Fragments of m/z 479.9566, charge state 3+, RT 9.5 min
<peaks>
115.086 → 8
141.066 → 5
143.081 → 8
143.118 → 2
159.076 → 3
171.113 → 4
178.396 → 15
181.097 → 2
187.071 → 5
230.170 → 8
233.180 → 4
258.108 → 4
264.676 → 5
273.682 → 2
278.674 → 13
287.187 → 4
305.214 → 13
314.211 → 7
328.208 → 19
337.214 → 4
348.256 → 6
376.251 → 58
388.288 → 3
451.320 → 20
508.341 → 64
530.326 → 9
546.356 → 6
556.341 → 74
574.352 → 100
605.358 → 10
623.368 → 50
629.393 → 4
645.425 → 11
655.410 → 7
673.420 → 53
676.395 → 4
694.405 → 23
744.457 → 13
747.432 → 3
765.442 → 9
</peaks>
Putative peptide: [+304.2071]-APTVAADGK[+304.2071] (firm, 99%)
Mods: a TMTpro tag on the N-terminus and a TMTpro tag on K9
Molecular formula: C51[13C]14H110N12[15N]4O19
Monoisotopic mass: 1436.8484 Da
Precursor error: -0.3 ppm
Bonds covered: 7 of 8
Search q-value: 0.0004
Source protein: Nucleoporin NUP2 (NUP2, P32499)
Location: 683-691
Observed mass: 1436.848 Da
Fragment ions:
574.35: b3
556.34: b3-H2O
508.34: y2
376.25: b1
673.42: b4
623.37: y3
694.41: y4
451.32: y1
744.46: b5
305.21: cleaved tag
645.43: a4
605.36: y3-H2O
765.44: y5
115.09: int AA-CO
143.08: int AA
655.41: b4-H2O
546.36: a3
348.26: a1
187.07: int AD
258.11: int AAD
676.40: y4-H2O
171.11: int VA
159.08: int AD-CO
747.43: y5-H2O
143.12: int VA-CO

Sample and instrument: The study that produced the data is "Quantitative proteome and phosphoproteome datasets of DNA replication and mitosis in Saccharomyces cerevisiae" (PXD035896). Derived from Saccharomyces cerevisiae. Experimental condition: strain: W303; material: cells; genotype: wild type; medium: YEPD (yeast extract, peptone, glucose); method: TMT isobaric labelling. Protease used: trypsin. Fragmentation technique: HCD.